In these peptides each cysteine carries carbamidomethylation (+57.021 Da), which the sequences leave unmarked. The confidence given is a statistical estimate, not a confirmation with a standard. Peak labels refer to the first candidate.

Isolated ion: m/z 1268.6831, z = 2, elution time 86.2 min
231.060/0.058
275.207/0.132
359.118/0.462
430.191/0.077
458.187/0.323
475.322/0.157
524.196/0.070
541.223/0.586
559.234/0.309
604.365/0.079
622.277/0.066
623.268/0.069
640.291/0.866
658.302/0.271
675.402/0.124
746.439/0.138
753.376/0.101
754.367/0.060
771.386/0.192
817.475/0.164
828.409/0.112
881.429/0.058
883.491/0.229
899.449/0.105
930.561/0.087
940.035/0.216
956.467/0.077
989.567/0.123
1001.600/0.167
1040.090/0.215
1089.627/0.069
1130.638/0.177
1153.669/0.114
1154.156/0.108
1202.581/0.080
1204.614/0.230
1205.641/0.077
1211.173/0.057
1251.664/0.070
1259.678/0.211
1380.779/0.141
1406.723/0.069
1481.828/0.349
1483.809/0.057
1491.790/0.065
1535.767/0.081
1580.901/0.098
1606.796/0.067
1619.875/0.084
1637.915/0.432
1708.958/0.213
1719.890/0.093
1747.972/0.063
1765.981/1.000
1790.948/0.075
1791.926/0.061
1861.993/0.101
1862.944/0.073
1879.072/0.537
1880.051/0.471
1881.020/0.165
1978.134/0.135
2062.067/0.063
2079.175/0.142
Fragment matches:
275.21 → y2 +KK
475.32 → y4 +SL
604.37 → y5 +E
675.40 → y6 +A
746.44 → y7 +A
817.48 → y8 +A
930.56 → y9 +L
1001.60 → y10 +A
1130.64 → y11 +E
1380.78 → y13 +LH
1481.83 → y14 +T
1580.90 → y15 +V
1637.92 → y16 +G
1708.96 → y17 +A
1765.98 → y18 +G
883.49 → y18(2+)
1879.07 → y19 +I
940.04 → y19(2+)
1978.13 → y20 +V
989.57 → y20(2+)
2079.18 → y21 +T
1040.09 → y21(2+)
1089.63 → y22(2+) +V
1211.17 → y24(2+) +DQ
231.06 → b2 +DD
359.12 → b3 +Q
458.19 → b4 +V
559.23 → b5 +T
658.30 → b6 +V
771.39 → b7 +I
828.41 → b8 +G
899.45 → b9 +A
956.47 → b10 +G
1406.72 → b14
1535.77 → b15 +E
1606.80 → b16 +A
1719.89 → b17 +L
1747.97 → y18-H2O
541.22 → b5-H2O
640.29 → b6-H2O
753.38 → b7-H2O
754.37 → b7-NH3
881.43 → b9-H2O
1251.66 → b13-H2O
430.19 → a4
1259.68 → precursor-H2O(2+)
Top candidate: DDQVTVIGAGVTLHEALAAAESLKK
Confidence in the match: 0.99
Calculated mass: 2535.3544 Da | Backbone bonds with an ion: 21 of 24 | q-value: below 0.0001 | Observed mass: 2535.352 Da

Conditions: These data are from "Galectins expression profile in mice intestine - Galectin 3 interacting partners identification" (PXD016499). The sample derives from Mus musculus. Experimental condition: strain: C57BL/6; material: jejunum enterocytes. Protease: trypsin. Fragmentation | HCD.